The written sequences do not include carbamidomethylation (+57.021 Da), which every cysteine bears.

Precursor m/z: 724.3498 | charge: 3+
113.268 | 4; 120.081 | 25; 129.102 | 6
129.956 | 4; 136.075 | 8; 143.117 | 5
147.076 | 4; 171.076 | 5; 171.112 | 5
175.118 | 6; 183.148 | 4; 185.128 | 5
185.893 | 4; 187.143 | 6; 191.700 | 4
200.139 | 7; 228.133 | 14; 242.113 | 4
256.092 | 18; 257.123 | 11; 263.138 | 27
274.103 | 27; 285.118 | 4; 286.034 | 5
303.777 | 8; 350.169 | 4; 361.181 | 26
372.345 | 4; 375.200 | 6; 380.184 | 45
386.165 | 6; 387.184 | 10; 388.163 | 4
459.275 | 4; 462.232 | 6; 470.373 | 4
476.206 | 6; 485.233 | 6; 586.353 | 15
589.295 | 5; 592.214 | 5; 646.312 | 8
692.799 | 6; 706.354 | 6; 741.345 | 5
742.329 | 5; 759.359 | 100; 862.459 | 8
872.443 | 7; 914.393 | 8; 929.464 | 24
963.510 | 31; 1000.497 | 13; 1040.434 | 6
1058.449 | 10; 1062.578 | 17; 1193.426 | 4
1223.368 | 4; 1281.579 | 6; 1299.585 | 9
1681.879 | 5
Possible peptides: {"GSPGAVGEMGASGLAGLP(ox)GIDGER": "strong, 90%"}
Modifications: oxidation on P18; Chemical formula: C89H147N27O34S; Calculated monoisotopic mass: 2170.0324 Da; Intensity explained: 50%; Cleavages seen: 12 of 23; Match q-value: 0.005; Source protein: Collagen alpha chain-like (LOC116301179, A0A6P8IHH8); Measured neutral mass: 2170.028 Da; Residues whose order the peaks leave open: G1-P3, G4-A11, S12-G13, G22-E23
Ions assigned: 175.118 [y1+], 361.181 [y3+], 476.206 [y4+], 589.295 [y5+], 646.312 [y6+], 759.359 [y7+], 380.184 [y7++], 872.443 [y8+], 929.464 [y9+], 1000.497 [y10+], 242.113 [b3+], 914.393 [b11+], 1058.449 [b13+], 1299.585 [b16+], 741.345 [y7-H2O+], 742.329 [y7-NH3+], 1040.434 [b13-H2O+], 1281.579 [b16-H2O+], 143.117 [int(AV-CO)], 171.076 [int(P(ox)G)], 171.112 [int(AV)], 185.128 [int(LA)], 228.133 [int(GAV)]

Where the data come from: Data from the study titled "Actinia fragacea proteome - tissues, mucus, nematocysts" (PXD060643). Derived from Actinia fragacea. Recorded for this sample: extract: SDT buffer protein extract, trypsin digest. The sample was digested using trypsin. Instrument used: Q Exactive HF. Fragmentation used: HCD.